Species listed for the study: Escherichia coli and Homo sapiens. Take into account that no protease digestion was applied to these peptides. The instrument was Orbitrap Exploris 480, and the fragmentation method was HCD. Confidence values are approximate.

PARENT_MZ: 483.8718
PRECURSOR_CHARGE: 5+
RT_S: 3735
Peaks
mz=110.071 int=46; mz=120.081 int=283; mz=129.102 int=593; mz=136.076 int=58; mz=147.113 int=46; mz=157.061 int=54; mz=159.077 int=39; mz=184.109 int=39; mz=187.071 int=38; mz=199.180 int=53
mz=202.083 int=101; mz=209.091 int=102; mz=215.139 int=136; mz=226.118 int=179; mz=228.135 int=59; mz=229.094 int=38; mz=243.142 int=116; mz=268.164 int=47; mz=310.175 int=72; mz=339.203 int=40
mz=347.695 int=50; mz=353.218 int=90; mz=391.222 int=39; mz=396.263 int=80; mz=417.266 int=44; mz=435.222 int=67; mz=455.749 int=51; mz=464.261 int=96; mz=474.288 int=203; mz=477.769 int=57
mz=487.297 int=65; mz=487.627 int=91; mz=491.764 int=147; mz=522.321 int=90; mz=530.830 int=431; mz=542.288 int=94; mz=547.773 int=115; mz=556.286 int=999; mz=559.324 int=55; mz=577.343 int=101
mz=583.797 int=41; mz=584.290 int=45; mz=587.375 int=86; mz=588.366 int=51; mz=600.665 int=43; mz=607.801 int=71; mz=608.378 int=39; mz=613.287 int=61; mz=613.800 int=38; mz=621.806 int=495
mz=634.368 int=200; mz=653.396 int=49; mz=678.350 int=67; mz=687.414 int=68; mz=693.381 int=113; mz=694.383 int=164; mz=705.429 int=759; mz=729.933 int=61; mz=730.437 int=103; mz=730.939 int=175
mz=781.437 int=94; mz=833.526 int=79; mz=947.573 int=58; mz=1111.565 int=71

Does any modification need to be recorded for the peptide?
Nope.

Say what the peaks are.
147.11 is y1 +K, 310.18 is y2 +Y, 608.38 is y5 +GLK, 705.43 is y6 +P, 353.22 is y6^2, 833.53 is y7 +K, 417.27 is y7^2, 947.57 is y8 +N, 474.29 is y8^2, 530.83 is y9^2 +L, 587.38 is y10^2 +I, 202.08 is b2 +SN, 435.22 is b7^2, 491.76 is b8^2 +L, 1111.57 is b9 +E, 556.29 is b9^2, 621.81 is b10^2 +M, 678.35 is b11^2 +I, 129.10 is y1-H2O, 522.32 is y9-NH3^2, 547.77 is b9-NH3^2, 613.29 is b10-NH3^2, 228.14 is int LN, 268.16 is int PGL, 396.26 is int KPGL, 559.32 is int PGLKY, 110.07 is H immonium, 120.08 is F immonium, 136.08 is Y immonium

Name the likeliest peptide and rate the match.
SNFNHRLLEMILNKPGLKYK - high

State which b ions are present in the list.
b2, b7, b8, b9, b10 and b11.

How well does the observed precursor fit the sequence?
The deviation from the calculated m/z of 483.8724 is -1.3 ppm.

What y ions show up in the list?
y1, y2, y5, y6, y7, y8, y9 and y10.